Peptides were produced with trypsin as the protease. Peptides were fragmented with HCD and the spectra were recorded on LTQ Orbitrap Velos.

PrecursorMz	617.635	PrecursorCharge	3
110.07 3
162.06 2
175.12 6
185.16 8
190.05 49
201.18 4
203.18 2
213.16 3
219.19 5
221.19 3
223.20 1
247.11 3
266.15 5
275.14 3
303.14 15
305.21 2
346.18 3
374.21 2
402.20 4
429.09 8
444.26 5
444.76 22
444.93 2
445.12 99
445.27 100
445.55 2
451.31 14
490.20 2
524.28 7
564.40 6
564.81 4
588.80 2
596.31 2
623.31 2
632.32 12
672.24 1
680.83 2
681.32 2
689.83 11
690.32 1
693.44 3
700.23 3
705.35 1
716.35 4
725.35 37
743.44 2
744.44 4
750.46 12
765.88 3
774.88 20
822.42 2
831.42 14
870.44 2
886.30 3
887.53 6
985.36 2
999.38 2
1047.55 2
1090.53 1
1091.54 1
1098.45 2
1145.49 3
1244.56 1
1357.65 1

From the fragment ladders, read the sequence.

The precursor m/z of 617.635 at charge 3+ translates to a neutral mass of 1849.883 Da.

With water plus a proton (19.018) as the starting point, the y ladder from the C-terminus reads:
y1 451.31: +432.29 = K(+304.21)
y2 564.40: +113.09 = L/I
y3 693.44: +129.04 = E
y4 750.46: +57.02 = G
y5 887.53: +137.07 = H
y6 1047.55: +160.02 = C(+57.02)
Gap between the last y ion and the whole peptide (MH+): 803.34 = residues left unassigned

b ladder (N-terminus first), start = proton (1.007):
b1 190.05: +189.04 = M(+15.99) with the terminal +42.01
b2 303.14: +113.09 = L/I
b3 402.20: +99.06 = V

Between the cleavages of b 402.20 and y 1047.55, by the precursor mass: 402.15 = residues left unassigned

Sequence with mass gaps: [Acetyl]-M[Oxidation]LV{402.15}C[Carbamidomethyl]HGELK[iTRAQ8plex]. L = Leu or Ile.

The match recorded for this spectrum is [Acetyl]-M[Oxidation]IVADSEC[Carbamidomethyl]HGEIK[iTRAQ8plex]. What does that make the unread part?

402.15 = ADSE (calculated 402.139)
Total: 1849.886 Da calculated, 1849.883 Da from the precursor.

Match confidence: near certain
Assigned peaks: [(110.07, "imm H"), (162.06, "a_1+"), (185.16, "int IV-CO"), (190.05, "b_1+"), (213.16, "int IV"), (275.14, "a_2+"), (303.14, "b_2+"), (305.21, "cleaved tag"), (374.21, "a_3+"), (402.20, "b_3+"), (444.26, "y_5++"), (451.31, "y_1+"), (524.28, "y_6++"), (564.40, "y_2+"), (588.80, "y_7++"), (596.31, "prec-CH4SO+++"), (623.31, "y_8-H2O++"), (632.32, "y_8++"), (680.83, "y_9-H2O++"), (681.32, "y_9-NH3++"), (689.83, "y_9++"), (690.32, "y_9++ M+1"), (693.44, "y_3+"), (716.35, "y_10-H2O++"), (725.35, "y_10++"), (750.46, "y_4+"), (765.88, "y_11-H2O++"), (774.88, "y_11++"), (822.42, "y_12-H2O++"), (831.42, "y_12++"), (887.53, "y_5+"), (1047.55, "y_6+")]